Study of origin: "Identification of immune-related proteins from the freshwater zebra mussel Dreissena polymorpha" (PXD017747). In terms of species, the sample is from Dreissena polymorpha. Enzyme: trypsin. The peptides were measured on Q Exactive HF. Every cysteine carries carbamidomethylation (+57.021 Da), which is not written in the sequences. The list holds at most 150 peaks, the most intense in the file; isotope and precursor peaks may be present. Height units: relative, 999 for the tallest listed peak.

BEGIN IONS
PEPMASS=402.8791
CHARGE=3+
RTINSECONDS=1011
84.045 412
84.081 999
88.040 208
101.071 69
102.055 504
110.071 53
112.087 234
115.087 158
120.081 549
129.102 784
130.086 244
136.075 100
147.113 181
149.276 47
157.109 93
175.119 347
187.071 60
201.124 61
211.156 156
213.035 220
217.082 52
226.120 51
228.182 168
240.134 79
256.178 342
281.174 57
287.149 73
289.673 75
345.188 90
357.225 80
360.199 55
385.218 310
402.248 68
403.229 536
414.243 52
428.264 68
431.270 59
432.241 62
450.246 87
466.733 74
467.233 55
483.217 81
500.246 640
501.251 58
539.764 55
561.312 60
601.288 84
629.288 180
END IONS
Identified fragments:
  84.045 immonium E-18
  84.081 immonium K-17
  88.040 immonium D
  101.071 immonium Q
  102.055 immonium E
  112.087 immonium R-17
  120.081 b2-17^2
  129.102 y1-18
  130.086 y1-17
  147.113 y1
  228.182 a2
  256.178 b2
  289.673 y4^2
  345.188 y5-18^2
  357.225 a3
  385.218 b3
  414.243 y3-17
  431.270 y3
  466.733 b7^2
  467.233 b7^2 M+1
  483.217 b4-17
  500.246 b4
  501.251 b4 M+1
  561.312 y4-17
  629.288 b5
Leading candidate: RVEDEFRQK
Confidence: very high
PTMs: none | Calculated mass: 1205.6153 Da | Mass error: +0.2 ppm | Intensity explained: 71% | Backbone bonds with an ion: 7 of 8 | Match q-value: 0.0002 | Source protein: V-type proton ATPase subunit C (DPMN_015319, A0A9D4S624) | Protein positions: 232-240 | Precursor neutral mass: 1205.615 Da | Stretches of unproven order: R1-V2